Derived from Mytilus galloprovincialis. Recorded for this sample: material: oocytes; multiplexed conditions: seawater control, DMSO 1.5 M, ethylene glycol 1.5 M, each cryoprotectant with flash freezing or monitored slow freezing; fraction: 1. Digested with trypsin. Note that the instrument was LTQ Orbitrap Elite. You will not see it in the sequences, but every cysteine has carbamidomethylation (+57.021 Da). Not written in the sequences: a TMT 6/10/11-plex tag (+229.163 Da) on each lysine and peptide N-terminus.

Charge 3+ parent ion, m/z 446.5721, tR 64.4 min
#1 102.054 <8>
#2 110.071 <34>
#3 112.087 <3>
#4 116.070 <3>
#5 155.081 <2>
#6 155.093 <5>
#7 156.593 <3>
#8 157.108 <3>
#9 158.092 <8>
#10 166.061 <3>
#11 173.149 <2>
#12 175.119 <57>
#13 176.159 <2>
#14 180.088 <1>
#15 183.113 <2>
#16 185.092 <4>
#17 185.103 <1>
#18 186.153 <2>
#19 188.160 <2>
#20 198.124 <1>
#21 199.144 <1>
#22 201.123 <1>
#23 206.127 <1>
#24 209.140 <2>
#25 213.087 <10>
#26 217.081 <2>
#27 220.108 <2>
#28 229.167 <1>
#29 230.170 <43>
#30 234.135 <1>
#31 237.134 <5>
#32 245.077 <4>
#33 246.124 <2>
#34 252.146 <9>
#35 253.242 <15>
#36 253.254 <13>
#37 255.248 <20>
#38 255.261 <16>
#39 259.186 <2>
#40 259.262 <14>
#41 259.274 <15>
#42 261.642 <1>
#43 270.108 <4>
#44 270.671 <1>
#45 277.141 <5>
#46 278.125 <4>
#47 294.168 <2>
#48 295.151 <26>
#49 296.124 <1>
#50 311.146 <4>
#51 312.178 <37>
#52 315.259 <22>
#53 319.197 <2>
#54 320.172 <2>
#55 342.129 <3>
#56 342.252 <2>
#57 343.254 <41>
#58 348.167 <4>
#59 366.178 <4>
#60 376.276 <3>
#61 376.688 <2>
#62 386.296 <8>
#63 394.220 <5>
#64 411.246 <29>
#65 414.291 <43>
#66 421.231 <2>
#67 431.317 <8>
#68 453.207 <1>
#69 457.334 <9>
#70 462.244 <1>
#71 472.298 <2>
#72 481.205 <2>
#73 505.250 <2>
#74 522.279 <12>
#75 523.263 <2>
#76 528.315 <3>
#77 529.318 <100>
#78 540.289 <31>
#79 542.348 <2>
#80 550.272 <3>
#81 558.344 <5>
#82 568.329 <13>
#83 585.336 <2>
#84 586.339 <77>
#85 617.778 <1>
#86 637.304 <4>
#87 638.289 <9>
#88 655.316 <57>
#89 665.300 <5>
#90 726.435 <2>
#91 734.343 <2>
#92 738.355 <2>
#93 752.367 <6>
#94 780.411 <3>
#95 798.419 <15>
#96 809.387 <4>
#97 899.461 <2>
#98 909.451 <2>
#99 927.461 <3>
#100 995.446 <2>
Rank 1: LADGPDEVHR - 0.50 / IADGPDEVHR - 0.50
Annotated peaks for the leading candidate: Imm-E = 102.054; Imm-H = 110.071; Imm-R-NH3 = 112.087; GP internal = 155.081; y2++ = 156.593; y1-H2O = 157.108; y1-NH3 = 158.092; y1 = 175.119; PD-CO internal = 185.092; y3++ = 206.127; VH-CO internal = 209.140; PD internal = 213.087; DE-CO internal = 217.081; cleaved tag = 230.170; VH internal = 237.134; DE internal = 245.077; y4-H2O++ = 261.642; DGP internal = 270.108; y2-H2O = 294.168; y2-NH3 = 295.151; y2 = 312.178; a1 = 315.259; PDE internal = 342.129; b1 = 343.254; EVH-H2O internal = 348.167; EVH internal = 366.178; y6++ = 376.688; a2 = 386.296; y3-NH3 = 394.220; y3 = 411.246; b2 = 414.291; DEVH internal = 481.205; y4-H2O = 522.279; y4-NH3 = 523.263; b3 = 529.318; y4 = 540.289; a4 = 558.344; b4-H2O = 568.329; b4 = 586.339; y5-H2O = 637.304; y5-NH3 = 638.289; y5 = 655.316; y6 = 752.367; b6-H2O = 780.411; b6 = 798.419; y7 = 809.387; a7 = 899.461; b7-H2O = 909.451; b7 = 927.461; y9 = 995.446